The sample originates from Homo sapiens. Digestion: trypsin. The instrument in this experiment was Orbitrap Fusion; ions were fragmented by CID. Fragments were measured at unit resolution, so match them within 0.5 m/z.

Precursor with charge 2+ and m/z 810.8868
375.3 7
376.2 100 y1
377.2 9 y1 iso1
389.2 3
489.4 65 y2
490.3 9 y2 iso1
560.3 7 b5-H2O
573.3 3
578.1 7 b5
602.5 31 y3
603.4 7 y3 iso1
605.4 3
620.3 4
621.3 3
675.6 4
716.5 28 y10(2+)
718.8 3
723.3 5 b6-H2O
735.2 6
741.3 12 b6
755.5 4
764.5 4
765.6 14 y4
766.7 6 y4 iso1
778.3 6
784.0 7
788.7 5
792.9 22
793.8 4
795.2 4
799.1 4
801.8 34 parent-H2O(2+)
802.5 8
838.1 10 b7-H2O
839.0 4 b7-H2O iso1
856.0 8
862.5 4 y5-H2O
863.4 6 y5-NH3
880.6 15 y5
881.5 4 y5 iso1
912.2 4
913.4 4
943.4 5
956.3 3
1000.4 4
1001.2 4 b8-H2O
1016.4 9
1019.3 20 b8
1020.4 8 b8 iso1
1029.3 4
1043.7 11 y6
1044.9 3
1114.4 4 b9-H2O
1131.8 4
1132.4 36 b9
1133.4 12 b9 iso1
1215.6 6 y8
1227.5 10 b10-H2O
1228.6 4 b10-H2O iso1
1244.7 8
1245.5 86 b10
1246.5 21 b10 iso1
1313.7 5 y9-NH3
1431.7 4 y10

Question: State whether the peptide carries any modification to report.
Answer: Yes. What should be reported: acetylation on the N-terminus, oxidation on M1 and a TMT 6/10/11-plex tag on K11.

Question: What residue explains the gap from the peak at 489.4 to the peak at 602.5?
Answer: That is a gap of 113.1, so it matches leucine or isoleucine (L/I) (residue mass 113.1).

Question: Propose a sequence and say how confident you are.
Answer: {"[Acetyl]-M[Oxidation]TDGDYDYLIK[TMT6plex]": 0.99}

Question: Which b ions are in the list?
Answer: b5, b6, b8, b9 and b10.

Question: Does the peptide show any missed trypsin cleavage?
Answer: No site was missed.